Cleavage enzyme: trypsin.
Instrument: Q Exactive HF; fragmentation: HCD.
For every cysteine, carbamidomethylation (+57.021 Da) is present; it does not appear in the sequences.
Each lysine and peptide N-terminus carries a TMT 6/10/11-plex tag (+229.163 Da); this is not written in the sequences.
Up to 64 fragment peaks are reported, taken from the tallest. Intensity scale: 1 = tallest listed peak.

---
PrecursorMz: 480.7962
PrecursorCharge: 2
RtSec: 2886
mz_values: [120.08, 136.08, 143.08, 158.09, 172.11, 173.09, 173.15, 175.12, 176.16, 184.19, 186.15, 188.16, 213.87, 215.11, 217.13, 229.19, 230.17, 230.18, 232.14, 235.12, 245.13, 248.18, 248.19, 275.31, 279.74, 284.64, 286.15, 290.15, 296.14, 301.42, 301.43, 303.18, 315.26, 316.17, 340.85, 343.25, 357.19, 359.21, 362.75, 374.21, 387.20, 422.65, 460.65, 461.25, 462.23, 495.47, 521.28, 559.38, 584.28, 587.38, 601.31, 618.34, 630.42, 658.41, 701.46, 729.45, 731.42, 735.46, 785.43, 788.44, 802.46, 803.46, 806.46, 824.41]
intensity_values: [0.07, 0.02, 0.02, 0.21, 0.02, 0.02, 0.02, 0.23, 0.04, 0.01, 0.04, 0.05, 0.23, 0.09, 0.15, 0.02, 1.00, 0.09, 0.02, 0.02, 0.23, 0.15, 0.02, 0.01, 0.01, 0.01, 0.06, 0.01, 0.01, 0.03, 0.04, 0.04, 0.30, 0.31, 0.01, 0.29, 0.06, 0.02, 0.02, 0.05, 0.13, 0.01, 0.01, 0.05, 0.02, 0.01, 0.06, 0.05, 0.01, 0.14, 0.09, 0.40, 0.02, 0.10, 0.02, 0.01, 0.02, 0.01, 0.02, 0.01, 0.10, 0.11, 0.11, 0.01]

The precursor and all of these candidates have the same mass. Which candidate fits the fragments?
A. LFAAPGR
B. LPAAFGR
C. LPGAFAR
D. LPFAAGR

Pick D, LPFAAGR. For the b and y ions, the match counts are 5 for A, 6 for B, 4 for C and 10 for D.

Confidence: very high
Identified fragments:
| m/z | ion |
|---|---|
| 175.12 | y1 |
| 232.14 | y2 |
| 303.18 | y3 |
| 374.21 | y4 |
| 521.28 | y5 |
| 618.34 | y6 |
| 343.25 | b1 |
| 587.38 | b3 |
| 658.41 | b4 |
| 729.45 | b5 |
| 158.09 | y1-NH3 |
| 215.11 | y2-NH3 |
| 286.15 | y3-NH3 |
| 357.19 | y4-NH3 |
| 601.31 | y6-NH3 |
| 315.26 | a1 |
| 559.38 | a3 |
| 630.42 | a4 |
| 701.46 | a5 |
| 143.08 | AA internal |
| 217.13 | PF-CO internal |
| 245.13 | PF internal |
| 290.15 | FAA internal |
| 316.17 | PFA internal |
| 387.20 | PFAA internal |
| 120.08 | F immonium |
| 230.17 | intact tag |